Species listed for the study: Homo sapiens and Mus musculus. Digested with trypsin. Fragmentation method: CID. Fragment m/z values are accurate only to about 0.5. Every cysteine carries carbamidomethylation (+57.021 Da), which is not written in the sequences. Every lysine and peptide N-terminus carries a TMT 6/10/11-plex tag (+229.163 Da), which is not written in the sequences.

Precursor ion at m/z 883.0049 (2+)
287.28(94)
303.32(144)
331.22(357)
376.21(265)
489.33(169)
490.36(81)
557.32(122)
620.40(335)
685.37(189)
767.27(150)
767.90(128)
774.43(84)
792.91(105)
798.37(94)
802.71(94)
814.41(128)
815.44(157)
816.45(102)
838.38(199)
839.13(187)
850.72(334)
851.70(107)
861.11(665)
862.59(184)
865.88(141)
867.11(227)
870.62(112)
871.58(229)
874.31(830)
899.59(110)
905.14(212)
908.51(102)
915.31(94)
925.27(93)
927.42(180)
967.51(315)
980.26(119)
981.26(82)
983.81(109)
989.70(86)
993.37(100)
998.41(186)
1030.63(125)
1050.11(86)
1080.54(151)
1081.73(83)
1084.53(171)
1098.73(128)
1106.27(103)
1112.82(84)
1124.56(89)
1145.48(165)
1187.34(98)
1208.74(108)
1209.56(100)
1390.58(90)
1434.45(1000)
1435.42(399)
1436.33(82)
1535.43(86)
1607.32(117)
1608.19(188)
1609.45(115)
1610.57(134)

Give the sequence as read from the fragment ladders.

The neutral mass is 1763.995 Da for the 2+ precursor at m/z 883.0049.

From the C-terminus, the y series, with water plus one proton (19.018) as its origin:
y1 376.21: +357.19 = K(+229.16)
y2 489.33: +113.12 = L/I
y3 620.40: +131.07 = M
y4 767.27: +146.87 = F
y5 838.38: +71.11 = A
y6 967.51: +129.13 = E
y7 1080.54: +113.03 = L/I
y8 1208.74: +128.20 = Q
y10 1434.45: +225.71 = a gap that may be E + P, or L/I + L/I (this step gives no order)
Taking the last y ion from MH+ leaves 330.55 = T with the terminal +229.16

Reading from the N-terminal end, the b series starts at a proton (1.007):
b1 331.22: +330.21 = T with the terminal +229.16
b3 557.32: +226.10 = a gap that may be E + P, or L/I + L/I (this step gives no order)
b4 685.37: +128.05 = Q
b5 798.37: +113.00 = L/I
b6 927.42: +129.05 = E
b7 998.41: +70.99 = A
b8 1145.48: +147.07 = F
Mass difference, last b ion to MH+ minus H2O: 601.51 = an unresolved gap

From these steps alone: T[226.10 Da]QLEAFMLK. L is written for L/I.

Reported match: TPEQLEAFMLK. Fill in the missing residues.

- PE: calculated 226.095, observed 226.10
Its calculated mass is 1763.990 Da, and the precursor gives 1763.995.

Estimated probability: 99%
Annotation: 303.32 a1, 331.22 b1, 376.21 y1, 489.33 y2, 557.32 b3, 620.40 y3, 685.37 b4, 767.27 y4, 798.37 b5, 838.38 y5, 874.31 parent-H2O^2, 927.42 b6, 967.51 y6, 998.41 b7, 1080.54 y7, 1081.73 y7 13C, 1145.48 b8, 1208.74 y8, 1209.56 y8 13C, 1434.45 y10, 1435.42 y10 13C